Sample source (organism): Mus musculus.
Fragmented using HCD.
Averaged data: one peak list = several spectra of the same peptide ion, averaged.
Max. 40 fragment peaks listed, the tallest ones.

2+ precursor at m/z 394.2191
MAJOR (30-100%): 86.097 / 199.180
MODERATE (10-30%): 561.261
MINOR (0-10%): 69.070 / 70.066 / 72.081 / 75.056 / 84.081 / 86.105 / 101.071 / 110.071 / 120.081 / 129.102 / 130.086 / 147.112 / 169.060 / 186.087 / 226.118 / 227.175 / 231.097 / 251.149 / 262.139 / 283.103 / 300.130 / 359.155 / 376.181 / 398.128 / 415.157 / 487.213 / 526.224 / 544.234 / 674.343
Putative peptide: LIGQNDK, firm, 99%
Mods: none; Elemental formula: C33H58N10O12; Explained intensity: 90%; Species: Mus musculus; Residues whose order the peaks leave open: G3-Q4
Peak annotations: y1 at 147.112, y2 at 262.139, y3 at 376.181, y5 at 561.261, y6 at 674.343, b2 at 227.175, y1-H2O at 129.102, y1-NH3 at 130.086, y3-NH3 at 359.155, y4-NH3 at 487.213, y5-NH3 at 544.234, a2 at 199.180, int. GQ at 186.087, int. GQN at 300.130, int. GQND at 415.157, imm(K-NH3) at 84.081, imm(L/I) at 86.097, imm(Q) at 101.071